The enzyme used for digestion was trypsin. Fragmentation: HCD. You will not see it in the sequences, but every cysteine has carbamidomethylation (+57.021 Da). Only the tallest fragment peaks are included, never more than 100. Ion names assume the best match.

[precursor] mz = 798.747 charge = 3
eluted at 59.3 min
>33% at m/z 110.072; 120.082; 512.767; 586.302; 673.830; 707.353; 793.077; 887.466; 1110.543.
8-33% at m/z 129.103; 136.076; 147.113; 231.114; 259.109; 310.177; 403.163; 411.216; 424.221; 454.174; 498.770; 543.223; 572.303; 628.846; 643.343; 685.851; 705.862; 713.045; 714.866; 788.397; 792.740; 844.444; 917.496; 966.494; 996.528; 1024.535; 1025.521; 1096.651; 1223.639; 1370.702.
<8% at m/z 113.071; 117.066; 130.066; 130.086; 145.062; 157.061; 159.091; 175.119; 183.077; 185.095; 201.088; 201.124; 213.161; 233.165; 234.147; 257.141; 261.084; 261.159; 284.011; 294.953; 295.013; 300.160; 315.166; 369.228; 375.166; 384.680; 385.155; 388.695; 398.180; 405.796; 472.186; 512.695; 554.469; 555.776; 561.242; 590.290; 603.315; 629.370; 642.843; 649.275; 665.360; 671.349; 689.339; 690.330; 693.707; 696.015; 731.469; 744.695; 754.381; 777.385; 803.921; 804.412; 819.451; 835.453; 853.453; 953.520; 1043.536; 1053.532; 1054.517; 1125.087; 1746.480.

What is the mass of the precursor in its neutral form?
By the relation M = (m/z − 1.00728) × 3, M is 2393.219 Da.

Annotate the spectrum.
147.11 = y1 +K; 310.18 = y2 +Y; 424.22 = y3 +N; 707.35 = y5 +PW; 835.45 = y6 +K; 966.49 = y7 +M; 1053.53 = y8 +S; 1110.54 = y9 +G; 555.78 = y9(2+); 1223.64 = y10 +L; 1370.70 = y11 +F; 685.85 = y11(2+); 754.38 = y12(2+) +H; 803.92 = y13(2+) +V; 853.45 = y14(2+) +V; 917.50 = y15(2+) +K; 996.53 = y17(2+) +SA; 693.71 = y18(3+) +S; 259.11 = b2 +[Gln->pyro-Glu]-QF; 403.16 = b4 +GS; 788.40 = b8; 887.47 = b9 +V; 1024.54 = b10 +H; 512.77 = b10(2+); 586.30 = b11(2+) +F; 642.84 = b12(2+) +L; 671.35 = b13(2+) +G; 714.87 = b14(2+) +S; 844.44 = b16(2+) +MK; 129.10 = y1-H2O; 130.09 = y1-NH3; 690.33 = y5-NH3; 603.32 = y10-H2O(2+); 385.16 = b4-H2O; 472.19 = b5-H2O; 543.22 = b6-H2O; 705.86 = b14-H2O(2+); 231.11 = a2; 375.17 = a4; 792.74 = precursor-H2O(3+); 793.08 = precursor-NH3(3+); 117.07 = internal GS-CO; 145.06 = internal GS; 233.17 = internal FL-CO; 261.16 = internal FL; 110.07 = imm(H); 120.08 = imm(F); 136.08 = imm(Y); 159.09 = imm(W)

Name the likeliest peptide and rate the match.
[Gln->pyro-Glu]-QFGSSAKVVHFLGSMKPWNYK
Probability correct: 99%